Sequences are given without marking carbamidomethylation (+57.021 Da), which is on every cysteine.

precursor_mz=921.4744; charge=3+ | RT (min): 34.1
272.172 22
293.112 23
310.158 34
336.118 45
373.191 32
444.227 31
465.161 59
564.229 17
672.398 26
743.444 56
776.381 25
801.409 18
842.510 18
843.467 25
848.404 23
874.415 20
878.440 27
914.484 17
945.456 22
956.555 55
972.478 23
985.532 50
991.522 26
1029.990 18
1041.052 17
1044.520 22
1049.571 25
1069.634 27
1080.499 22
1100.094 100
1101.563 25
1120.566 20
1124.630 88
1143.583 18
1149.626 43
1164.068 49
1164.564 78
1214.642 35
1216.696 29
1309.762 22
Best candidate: DGYEVTQGEVLFDGKPLLELSPEAR 90%
Modified residues: none
Precursor mass error: +7.4 ppm
Intensity explained: 35%
Bond coverage: 7 of 24
Neutral mass: 2761.401 Da
Stretches of unproven order: D1-Y3, G8-K15, P16-L18, E19-R25
Peaks accounted for: 1100.094 y20++; 1124.630 y10; 465.161 b4; 985.532 y18++; 336.118 b3; 1149.626 y21++; 1049.571 y19++; 801.409 y7; 564.229 b5; 1041.052 y19-NH3++

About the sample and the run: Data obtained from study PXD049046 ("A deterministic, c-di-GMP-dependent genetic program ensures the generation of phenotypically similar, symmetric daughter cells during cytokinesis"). The sample was sourced from Myxococcus xanthus. Sample conditions: material: cells; treatment: biotin 100 µM and cephalexin 35 µg/ml; time: 4 h; medium: 1% CTT liquid medium; extract: streptavidin enrichment of biotinylated proteins, on-bead tryptic digest. The peptides come from proteins digested with trypsin. MS instrument: Orbitrap Exploris 480 | fragmentation: HCD.